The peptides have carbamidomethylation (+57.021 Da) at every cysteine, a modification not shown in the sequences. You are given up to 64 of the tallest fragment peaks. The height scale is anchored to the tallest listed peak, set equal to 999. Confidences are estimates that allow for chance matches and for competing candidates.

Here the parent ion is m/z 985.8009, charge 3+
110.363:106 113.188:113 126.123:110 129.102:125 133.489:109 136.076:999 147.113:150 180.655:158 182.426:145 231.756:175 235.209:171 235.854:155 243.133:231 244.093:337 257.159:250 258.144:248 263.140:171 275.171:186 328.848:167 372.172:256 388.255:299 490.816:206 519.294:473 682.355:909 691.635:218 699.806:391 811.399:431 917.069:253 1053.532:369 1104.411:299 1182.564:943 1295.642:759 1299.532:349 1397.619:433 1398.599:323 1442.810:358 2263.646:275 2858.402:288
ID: NEWNAYYEEVVYVLEEIEYMIQK isolated at M+1
Est. probability: 0.80
Other contenders: NEWN(deam)AYYEEVVYVLEEIEYMIQK [0.10]
Deamidation and a 13C precursor both add about 1 Da.
Protein: Aldehyde dehydrogenase, dimeric NADP-preferring (ALDH3A1, P30838)
Organism: Homo sapiens
Neutral mass: 2954.381 Da (M+1 peak)
Peak identities, taking the likeliest candidate:
ion	m/z
y1	147.113
y2	275.171
y3	388.255
y4	519.294
y5	682.355
y6	811.399
y8	1053.532
y9	1182.564
y10	1295.642
b2	244.093
b11	1397.619
y1-H2O	129.102
y2-H2O	257.159
y2-NH3	258.144
LE internal	243.133
VY internal	263.140
imm(Y)	136.076

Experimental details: Origin (species): Homo sapiens. Digest: trypsin. These are HCD spectra.